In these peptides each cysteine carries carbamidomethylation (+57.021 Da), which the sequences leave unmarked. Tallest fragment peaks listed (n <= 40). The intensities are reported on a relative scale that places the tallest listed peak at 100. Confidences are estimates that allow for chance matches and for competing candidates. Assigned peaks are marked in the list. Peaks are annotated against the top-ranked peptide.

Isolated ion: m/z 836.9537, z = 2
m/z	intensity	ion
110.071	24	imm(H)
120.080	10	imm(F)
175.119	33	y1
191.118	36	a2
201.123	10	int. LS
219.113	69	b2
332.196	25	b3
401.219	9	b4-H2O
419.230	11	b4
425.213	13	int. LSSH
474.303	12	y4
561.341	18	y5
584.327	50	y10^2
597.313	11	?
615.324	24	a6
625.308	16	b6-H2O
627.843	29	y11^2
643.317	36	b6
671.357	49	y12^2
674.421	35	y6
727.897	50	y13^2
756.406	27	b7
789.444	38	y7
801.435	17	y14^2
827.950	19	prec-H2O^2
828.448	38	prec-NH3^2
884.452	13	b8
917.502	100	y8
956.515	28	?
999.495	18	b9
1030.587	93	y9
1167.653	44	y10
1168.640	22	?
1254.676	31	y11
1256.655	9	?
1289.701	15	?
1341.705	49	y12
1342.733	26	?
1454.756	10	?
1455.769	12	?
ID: AFLSSHLQDLSTVVR
Certainty: confident
Modified residues: none
Molecular formula: C74H121N21O23
Monoisotopic mass: 1671.8944 Da
Error: -0.9 ppm
Share of listed intensity explained: 89%
From protein: Collagen alpha-1(XV) chain (Col15a1, O35206)
Species: Mus musculus
Neutral mass: 1671.893 Da
Order not shown by the fragments: T12-V14

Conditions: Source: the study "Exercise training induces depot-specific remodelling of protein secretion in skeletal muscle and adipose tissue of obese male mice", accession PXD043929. The material is from Mus musculus. Sample details: material: visceral (epididymal) adipose tissue explant secretome; treatment: exercise training; health: obese; medium: EX-CELL 325 PF CHO serum-free medium. Digestion enzyme: trypsin.